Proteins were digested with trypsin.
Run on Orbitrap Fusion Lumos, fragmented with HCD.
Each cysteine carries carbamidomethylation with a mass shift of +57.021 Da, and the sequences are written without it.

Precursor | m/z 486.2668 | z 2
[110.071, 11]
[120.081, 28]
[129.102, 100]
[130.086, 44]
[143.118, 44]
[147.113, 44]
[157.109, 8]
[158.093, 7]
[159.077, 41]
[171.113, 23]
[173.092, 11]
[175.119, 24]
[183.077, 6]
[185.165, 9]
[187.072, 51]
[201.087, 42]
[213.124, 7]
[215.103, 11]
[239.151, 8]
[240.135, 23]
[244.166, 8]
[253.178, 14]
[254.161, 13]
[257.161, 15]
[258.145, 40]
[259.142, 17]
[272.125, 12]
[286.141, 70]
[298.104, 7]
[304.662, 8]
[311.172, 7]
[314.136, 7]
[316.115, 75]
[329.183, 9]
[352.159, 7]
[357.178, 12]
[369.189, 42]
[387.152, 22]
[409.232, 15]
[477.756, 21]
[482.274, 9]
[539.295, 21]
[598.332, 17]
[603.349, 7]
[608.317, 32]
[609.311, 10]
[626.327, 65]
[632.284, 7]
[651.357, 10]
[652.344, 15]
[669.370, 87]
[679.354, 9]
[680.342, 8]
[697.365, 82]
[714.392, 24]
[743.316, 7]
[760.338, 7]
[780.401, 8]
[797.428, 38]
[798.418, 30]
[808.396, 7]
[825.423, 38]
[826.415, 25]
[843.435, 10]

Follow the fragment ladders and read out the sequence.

The neutral mass calculated from the precursor m/z 486.2668 and charge 2+ is 970.519 Da.

Stepping through the b ions from the N-terminus, beginning from a proton (1.007):
b2 254.161: +253.154 = maybe P + R; order not shown
b3 369.189: +115.028 = D
b4 482.274: +113.085 = L/I
b5 539.295: +57.021 = G
b6 626.327: +87.032 = S
b7 697.365: +71.038 = A
b8 825.423: +128.058 = Q
Subtract the last b ion from the whole peptide (MH+, less water): 128.09 = K

Putting the steps together: [253.154]DLGSAQK. This is not a full sequence. I and L are not distinguished.

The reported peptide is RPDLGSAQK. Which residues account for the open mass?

- RP: calculated 253.154, observed 253.154
Whole peptide: calculated 970.520 Da, measured 970.519.

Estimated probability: 99%
Identified fragments: 147.113 y1, 603.349 y6, 254.161 b2, 369.189 b3, 482.274 b4, 539.295 b5, 626.327 b6, 697.365 b7, 825.423 b8, 129.102 y1-H2O, 130.086 y1-NH3, 257.161 y2-H2O, 258.145 y2-NH3, 329.183 y3-NH3, 352.159 b3-NH3, 608.317 b6-H2O, 304.662 b6-H2O(2+), 679.354 b7-H2O, 680.342 b7-NH3, 808.396 b8-NH3, 598.332 a6, 669.370 a7, 797.428 a8, 477.756 parent-NH3(2+), 286.141 internal DLG